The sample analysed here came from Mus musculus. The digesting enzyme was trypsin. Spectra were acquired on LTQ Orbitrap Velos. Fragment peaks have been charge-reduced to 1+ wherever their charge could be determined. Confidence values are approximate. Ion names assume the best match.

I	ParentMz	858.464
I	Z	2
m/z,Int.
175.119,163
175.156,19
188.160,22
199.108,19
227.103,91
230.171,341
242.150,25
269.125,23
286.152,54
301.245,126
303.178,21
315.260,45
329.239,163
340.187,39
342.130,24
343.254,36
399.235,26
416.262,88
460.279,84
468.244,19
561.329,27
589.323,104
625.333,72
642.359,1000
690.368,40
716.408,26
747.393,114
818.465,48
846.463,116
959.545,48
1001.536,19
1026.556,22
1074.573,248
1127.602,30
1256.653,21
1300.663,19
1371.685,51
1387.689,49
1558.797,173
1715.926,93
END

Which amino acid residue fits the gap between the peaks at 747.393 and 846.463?
The distance between the peaks is 99.070, which fits the residue mass of valine (V), 99.068.

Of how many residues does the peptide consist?
The peptide has 13 residues.

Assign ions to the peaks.
175.119 [y1], 199.108 [PE-28 internal], 227.103 [PE internal], 230.171 [tag ion], 242.150 [IQ internal], 286.152 [y2-17], 301.245 [a1], 303.178 [y2], 329.239 [b1], 340.187 [PEI internal], 342.130 [DPE internal], 399.235 [y3-17], 416.262 [y3], 460.279 [b2], 468.244 [PEIQ internal], 561.329 [a3], 589.323 [b3], 625.333 [y5-17], 642.359 [y5], 690.368 [b4], 747.393 [b5], 818.465 [a6], 846.463 [b6], 959.545 [b7], 1026.556 [y9], 1074.573 [b8], 1127.602 [y10], 1256.653 [y11], 1300.663 [b10], 1387.689 [y12], 1715.926 [parent]

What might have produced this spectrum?
[TMT6plex]-VMETGVIDPEIQR - confident